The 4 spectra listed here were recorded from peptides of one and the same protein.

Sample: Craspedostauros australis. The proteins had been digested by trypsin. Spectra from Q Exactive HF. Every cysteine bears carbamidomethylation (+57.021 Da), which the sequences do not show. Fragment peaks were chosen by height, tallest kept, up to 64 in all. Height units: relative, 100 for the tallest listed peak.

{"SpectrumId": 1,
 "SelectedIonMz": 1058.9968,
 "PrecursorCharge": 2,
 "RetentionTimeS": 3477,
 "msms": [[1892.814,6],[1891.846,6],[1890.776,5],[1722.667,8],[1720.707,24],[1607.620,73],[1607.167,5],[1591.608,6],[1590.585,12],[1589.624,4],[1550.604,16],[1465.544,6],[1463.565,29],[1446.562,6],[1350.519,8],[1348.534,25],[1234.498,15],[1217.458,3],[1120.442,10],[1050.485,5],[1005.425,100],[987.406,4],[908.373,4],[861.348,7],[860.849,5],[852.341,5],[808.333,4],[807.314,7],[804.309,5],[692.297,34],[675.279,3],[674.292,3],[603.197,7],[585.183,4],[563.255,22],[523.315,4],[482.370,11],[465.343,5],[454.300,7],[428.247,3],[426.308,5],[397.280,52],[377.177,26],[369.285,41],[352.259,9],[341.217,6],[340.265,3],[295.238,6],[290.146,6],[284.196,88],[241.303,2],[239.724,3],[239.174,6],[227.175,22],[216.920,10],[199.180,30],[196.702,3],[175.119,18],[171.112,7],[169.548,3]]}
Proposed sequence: IIGLLGSN(deam)NNDPTDEWSDR
ID confidence: fairly high, 95%
Peak labels: 171.112 int. IG; 175.119 y1; 199.180 a2; 227.175 b2; 284.196 b3; 290.146 y2; 341.217 int. GLLG; 369.285 a4; 377.177 y3; 397.280 b4; 563.255 y4; 674.292 y5-H2O; 675.279 y5-NH3; 692.297 y5; 804.309 y14++; 852.341 y15-NH3++; 860.849 y15++; 861.348 y15++ 13C; 908.373 y7; 987.406 y8-H2O; 1005.425 y8; 1050.485 precursor-NH3++; 1120.442 y9; 1217.458 y10-NH3; 1234.498 y10; 1348.534 y11; 1463.565 y12; 1550.604 y13; 1590.585 y14-NH3; 1607.620 y14; 1720.707 y15

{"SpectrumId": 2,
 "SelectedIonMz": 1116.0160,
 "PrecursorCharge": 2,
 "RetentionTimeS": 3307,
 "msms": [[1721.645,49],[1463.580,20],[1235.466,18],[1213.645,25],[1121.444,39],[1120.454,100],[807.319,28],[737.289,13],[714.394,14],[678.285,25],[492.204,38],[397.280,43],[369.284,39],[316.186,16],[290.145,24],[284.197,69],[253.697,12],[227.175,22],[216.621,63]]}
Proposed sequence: IIGLLGSNNNDPTDEWSDRD
ID confidence: high, 99%
Peak labels: 227.175 b2; 284.197 b3; 290.145 y2; 369.284 a4; 397.280 b4; 492.204 y4; 678.285 y5; 807.319 y6; 1120.454 y9; 1235.466 y10; 1463.580 y12; 1721.645 y15

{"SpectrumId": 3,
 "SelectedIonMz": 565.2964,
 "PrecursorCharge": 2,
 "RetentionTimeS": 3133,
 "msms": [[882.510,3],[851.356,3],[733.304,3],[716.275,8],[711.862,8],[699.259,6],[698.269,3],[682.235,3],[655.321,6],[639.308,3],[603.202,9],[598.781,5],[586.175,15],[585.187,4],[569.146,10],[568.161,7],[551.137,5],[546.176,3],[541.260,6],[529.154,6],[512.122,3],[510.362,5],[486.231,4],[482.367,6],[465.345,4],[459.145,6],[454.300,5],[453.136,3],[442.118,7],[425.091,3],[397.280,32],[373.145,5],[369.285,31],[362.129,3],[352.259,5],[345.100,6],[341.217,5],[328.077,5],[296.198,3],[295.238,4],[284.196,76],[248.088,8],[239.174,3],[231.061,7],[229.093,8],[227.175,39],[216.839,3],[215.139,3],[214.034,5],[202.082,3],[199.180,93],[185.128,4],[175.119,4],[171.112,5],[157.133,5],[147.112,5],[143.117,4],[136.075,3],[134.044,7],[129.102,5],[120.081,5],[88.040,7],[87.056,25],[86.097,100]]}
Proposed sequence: IIGLLGSNNND
ID confidence: high, 99%
Peak labels: 86.097 immonium L/I; 87.056 immonium N; 88.040 immonium D; 134.044 y1; 143.117 int. IG-CO; 171.112 int. IG; 199.180 a2; 202.082 int. SN; 227.175 b2; 229.093 int. NN; 231.061 y2-NH3; 248.088 y2; 284.196 b3; 341.217 int. GLLG; 345.100 y3-NH3; 362.129 y3; 369.285 a4; 373.145 int. GSNN; 397.280 b4; 459.145 y4-NH3; 482.367 a5; 510.362 b5; 546.176 y5-NH3; 603.202 y6-NH3; 733.304 y7; 882.510 b9

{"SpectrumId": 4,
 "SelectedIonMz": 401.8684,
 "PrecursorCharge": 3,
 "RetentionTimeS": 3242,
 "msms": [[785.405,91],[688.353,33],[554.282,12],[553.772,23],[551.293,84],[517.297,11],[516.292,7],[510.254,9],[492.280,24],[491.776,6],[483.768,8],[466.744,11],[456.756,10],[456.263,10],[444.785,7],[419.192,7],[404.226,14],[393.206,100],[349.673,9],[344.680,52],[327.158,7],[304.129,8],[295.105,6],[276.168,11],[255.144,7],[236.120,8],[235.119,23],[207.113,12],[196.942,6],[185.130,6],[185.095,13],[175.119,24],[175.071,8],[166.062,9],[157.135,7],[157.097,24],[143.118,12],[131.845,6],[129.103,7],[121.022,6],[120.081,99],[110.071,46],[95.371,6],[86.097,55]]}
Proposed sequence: PSSFPHFQTR
ID confidence: high, 99%
Peak labels: 110.071 immonium H; 120.081 immonium F; 157.097 a2; 175.071 int. SS; 175.119 y1; 185.095 b2; 235.119 int. PH; 236.120 int. PH 13C; 276.168 y2; 327.158 b6++; 344.680 y5++; 393.206 y6++; 404.226 y3; 419.192 b4; 466.744 y7++; 510.254 y8++; 551.293 y4; 553.772 y9++; 688.353 y5; 785.405 y6

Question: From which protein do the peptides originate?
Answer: VWFD domain-containing protein (CAUS1442_LOCUS2812, A0A7R9WQ56).

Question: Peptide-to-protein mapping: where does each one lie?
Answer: PSSFPHFQTR (895-904), IIGLLGSNNND (916-926), IIGLLGSNNNDPTDEWSDR (916-934), IIGLLGSNNNDPTDEWSDRD (916-935).

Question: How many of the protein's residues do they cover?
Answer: 2%, that is 30 of 1328 residues.